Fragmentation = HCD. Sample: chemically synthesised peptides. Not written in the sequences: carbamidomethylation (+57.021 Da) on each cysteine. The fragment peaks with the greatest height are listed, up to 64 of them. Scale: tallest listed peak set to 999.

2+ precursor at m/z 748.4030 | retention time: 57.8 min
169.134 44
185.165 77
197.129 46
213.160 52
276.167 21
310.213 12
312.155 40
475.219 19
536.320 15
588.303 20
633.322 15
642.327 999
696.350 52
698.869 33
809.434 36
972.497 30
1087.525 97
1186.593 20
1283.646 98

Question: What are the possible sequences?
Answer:
1. VLPVDYLCFLTR (near certain)

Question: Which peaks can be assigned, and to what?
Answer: y10++ = 642.33, y10 = 1283.65, y8 = 1087.53, a2 = 185.17, y5 = 696.35, b2 = 213.16, internal PV = 197.13, internal PV-CO = 169.13, internal PVD = 312.16, y6 = 809.43, y11++ = 698.87, y7 = 972.50, y2 = 276.17, internal PVDYL = 588.30, y9 = 1186.59, internal PVDY = 475.22, y10-H2O++ = 633.32, y4 = 536.32, b3 = 310.21

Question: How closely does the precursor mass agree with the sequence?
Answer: Referenced to the computed m/z of 748.4025, the error is +0.7 ppm.

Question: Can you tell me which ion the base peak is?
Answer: The peak at m/z 642.327 belongs to y10++, i.e. the last 10 residues (PVDYLCFLTR), charge 2+.